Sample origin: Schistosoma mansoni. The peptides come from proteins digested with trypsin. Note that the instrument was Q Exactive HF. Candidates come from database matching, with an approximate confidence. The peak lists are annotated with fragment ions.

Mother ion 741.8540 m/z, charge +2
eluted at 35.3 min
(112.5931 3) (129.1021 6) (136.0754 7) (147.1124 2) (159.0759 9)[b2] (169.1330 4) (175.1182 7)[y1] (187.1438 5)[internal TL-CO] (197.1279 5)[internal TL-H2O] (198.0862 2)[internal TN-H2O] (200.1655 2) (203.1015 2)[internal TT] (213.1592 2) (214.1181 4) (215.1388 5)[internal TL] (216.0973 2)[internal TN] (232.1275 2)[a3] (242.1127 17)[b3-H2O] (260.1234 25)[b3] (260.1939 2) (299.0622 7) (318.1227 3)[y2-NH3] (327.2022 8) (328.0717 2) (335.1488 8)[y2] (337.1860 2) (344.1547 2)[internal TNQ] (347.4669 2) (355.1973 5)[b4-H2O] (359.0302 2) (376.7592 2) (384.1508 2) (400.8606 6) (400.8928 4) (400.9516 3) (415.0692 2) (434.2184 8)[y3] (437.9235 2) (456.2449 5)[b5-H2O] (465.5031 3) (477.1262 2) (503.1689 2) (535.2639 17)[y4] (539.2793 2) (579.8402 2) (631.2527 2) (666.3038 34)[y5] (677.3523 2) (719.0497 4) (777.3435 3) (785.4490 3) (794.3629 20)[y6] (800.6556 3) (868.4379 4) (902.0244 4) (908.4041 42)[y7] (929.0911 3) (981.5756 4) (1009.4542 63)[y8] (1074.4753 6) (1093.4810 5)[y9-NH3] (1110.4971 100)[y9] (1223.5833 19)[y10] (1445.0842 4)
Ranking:
#1 TGTLTTNQMTVC(+57.02)R - 99%
Modifications: carbamidomethylation on C12; Monoisotopic mass: 1481.6966 Da; Bonds covered: 11 of 12; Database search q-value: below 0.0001; Protein: Calcium-transporting ATPase (SMA1, Q27779); Location: 354-366; Organism: Schistosoma mansoni; Measured neutral mass: 1481.693 Da